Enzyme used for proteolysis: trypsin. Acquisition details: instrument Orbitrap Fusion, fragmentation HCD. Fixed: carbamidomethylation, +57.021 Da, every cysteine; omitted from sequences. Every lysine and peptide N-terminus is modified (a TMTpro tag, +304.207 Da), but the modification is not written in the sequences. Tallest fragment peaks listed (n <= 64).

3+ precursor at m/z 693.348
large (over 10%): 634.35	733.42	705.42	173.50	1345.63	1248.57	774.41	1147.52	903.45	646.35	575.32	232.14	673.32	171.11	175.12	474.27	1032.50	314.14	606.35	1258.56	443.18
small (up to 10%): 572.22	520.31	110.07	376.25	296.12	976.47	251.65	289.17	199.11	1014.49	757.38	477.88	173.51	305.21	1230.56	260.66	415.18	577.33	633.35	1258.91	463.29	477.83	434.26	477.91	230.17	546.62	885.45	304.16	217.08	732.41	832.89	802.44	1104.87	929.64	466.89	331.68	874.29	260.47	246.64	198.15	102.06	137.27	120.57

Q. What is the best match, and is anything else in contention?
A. ASGGGVPTDEEQATGLER
Certainty: almost certain, 99%

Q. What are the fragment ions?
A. immonium E = 102.06; int(GL) = 171.11; y1 = 175.12; int(PT) = 199.11; int(TD) = 217.08; int(PTD-H2O) = 296.12; y2 = 304.16; whole tag = 305.21; int(PTD) = 314.14; b1 = 376.25; int(PTDE) = 443.18; b2 = 463.29; y4 = 474.27; b3 = 520.31; int(PTDEE) = 572.22; y5 = 575.32; b4 = 577.33; a5 = 606.35; b5 = 634.35; y6 = 646.35; y12^2 = 673.32; a6 = 705.42; b6 = 733.42; y7-NH3 = 757.38; y7 = 774.41; y8-H2O = 885.45; y8 = 903.45; y9-H2O = 1014.49; y9 = 1032.50; y10 = 1147.52; y11-H2O = 1230.56; y11 = 1248.57; y12 = 1345.63

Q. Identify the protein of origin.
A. Cytochrome c oxidase subunit 5B, mitochondrial (Cox5b, P19536), residues 31 to 48; it is shared, with other genes numbering 1.

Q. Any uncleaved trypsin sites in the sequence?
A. It has none.